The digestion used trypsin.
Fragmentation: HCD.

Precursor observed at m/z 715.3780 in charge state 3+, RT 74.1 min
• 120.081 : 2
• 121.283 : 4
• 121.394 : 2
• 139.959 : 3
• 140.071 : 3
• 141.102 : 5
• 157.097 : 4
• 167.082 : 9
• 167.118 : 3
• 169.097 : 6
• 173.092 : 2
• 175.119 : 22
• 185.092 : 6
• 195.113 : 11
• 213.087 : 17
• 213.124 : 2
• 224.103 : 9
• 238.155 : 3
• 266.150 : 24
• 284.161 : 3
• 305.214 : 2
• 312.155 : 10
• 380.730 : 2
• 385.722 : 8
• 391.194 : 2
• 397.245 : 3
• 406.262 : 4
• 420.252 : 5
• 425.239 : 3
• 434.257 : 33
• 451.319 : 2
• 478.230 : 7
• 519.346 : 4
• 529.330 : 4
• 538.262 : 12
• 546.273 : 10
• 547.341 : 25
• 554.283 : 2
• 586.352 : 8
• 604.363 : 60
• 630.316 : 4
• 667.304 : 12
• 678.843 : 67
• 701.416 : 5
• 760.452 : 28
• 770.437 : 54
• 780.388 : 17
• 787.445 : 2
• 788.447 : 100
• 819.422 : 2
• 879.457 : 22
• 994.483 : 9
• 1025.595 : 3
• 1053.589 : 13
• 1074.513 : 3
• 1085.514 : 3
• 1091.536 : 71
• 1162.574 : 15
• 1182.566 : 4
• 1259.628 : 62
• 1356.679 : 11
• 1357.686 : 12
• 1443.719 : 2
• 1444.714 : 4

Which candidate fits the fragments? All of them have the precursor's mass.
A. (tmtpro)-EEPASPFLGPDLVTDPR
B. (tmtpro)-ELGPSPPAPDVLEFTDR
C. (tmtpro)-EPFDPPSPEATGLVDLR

The answer is (tmtpro)-ELGPSPPAPDVLEFTDR, option B. Compare the matched b and y ions: 3 for A, 21 for B and 2 for C.

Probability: 0.99
Peak identities: y1 (175.119), y3 (391.194), y4 (538.262), y5 (667.304), y6 (780.388), y7 (879.457), y8 (994.483), y9 (1091.536), y9++ (546.273), y10 (1162.574), y11 (1259.628), y11++ (630.316), y12 (1356.679), y12++ (678.843), y13 (1443.719), b1 (434.257), b2 (547.341), b3 (604.363), b4 (701.416), b5 (788.447), b8 (1053.589), y9-NH3 (1074.513), b2-H2O (529.330), b3-H2O (586.352), b5-H2O (770.437), a1 (406.262), a2 (519.346), a5 (760.452), a8 (1025.595), int PA-CO (141.102), int PS-CO (157.097), int PS-H2O (167.082), int PP-CO (167.118), int PA (169.097), int PS (185.092), int PP (195.113), int PD (213.087), int PPA (266.150), int PDV (312.155), int PDVL (425.239), int PPAPD (478.230), int PDVLE (554.283), F immonium (120.081), cleaved tag (305.214), y12 M+1 (1357.686), y13 M+1 (1444.714)